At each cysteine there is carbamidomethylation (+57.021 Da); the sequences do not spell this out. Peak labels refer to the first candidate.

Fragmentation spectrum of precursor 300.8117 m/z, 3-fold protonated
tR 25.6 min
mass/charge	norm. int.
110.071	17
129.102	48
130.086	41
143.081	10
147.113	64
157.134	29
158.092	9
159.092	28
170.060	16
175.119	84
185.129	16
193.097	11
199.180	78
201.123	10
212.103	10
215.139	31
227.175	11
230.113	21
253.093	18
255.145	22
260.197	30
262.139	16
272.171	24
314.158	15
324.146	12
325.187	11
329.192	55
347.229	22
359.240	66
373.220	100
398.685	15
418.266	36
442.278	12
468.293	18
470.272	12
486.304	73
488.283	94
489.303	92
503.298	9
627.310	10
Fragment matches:
147.113 y1
129.102 y1-H2O
130.086 y1-NH3
159.092 W immonium
110.071 H immonium
262.139 y2
314.158 y5++
398.685 y6-NH3++
627.310 y5
Proposed peptide: SWHDIDK
Estimated confidence: highly likely, 95%
Modifications: none
Chemical formula: C40H57N11O13
Explained intensity: 20%
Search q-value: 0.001
Protein: Protein transport protein Sec23A (SEC23A, Q15436)
Residues: 312-318
Neutral mass: 899.413 Da

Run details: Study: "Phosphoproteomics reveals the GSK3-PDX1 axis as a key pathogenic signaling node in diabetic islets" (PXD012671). The study's record names Homo sapiens and Mus musculus. Sample conditions: material: pancreatic islets. Proteolytic enzyme: trypsin. Which instrument and fragmentation? Q Exactive and HCD.